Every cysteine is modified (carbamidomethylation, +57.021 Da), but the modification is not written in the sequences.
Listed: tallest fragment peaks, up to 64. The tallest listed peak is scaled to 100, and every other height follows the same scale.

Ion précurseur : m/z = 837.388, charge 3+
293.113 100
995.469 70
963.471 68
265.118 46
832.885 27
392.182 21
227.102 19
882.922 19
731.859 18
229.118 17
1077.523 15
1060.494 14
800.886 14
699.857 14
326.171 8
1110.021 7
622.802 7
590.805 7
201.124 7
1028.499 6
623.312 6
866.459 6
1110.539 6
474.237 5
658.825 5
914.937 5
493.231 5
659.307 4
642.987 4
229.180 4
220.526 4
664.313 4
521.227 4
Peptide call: YEVEPEVSDFAPAEPSRPM[+15.9949]STR, fairly confident
Modified residues: oxidation on M19; Elemental formula: C108H164N28O39S; Backbone bonds with an ion: 7 of 21; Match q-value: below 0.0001; From protein: Localization factor PodJL (podJ, B8GXA0); Protein positions: 560-581; Observed mass: 2509.142 Da; Order taken from the database: Y1-E2, P5-V7, S8-D9, F10-A11, P12-E14, P15-R22
Fragment ions: 201.124 -> int. EV-CO | 227.102 -> int. EP | 229.118 -> int. EV | 265.118 -> a2 | 293.113 -> b2 | 326.171 -> int. VEP | 392.182 -> b3 | 474.237 -> y8²⁺ | 493.231 -> a4 | 521.227 -> b4 | 590.805 -> y11-CH4SO²⁺ | 622.802 -> y11²⁺ | 699.857 -> y13-CH4SO²⁺ | 731.859 -> y13²⁺ | 800.886 -> y15-CH4SO²⁺ | 832.885 -> y15²⁺ | 963.471 -> y18-CH4SO²⁺ | 995.469 -> y18²⁺

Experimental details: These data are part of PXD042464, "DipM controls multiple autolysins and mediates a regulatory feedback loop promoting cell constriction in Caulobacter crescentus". The sample analysed here came from Caulobacter vibrioides. Digest: trypsin. Fragmentation by HCD; spectra measured on Q Exactive Plus.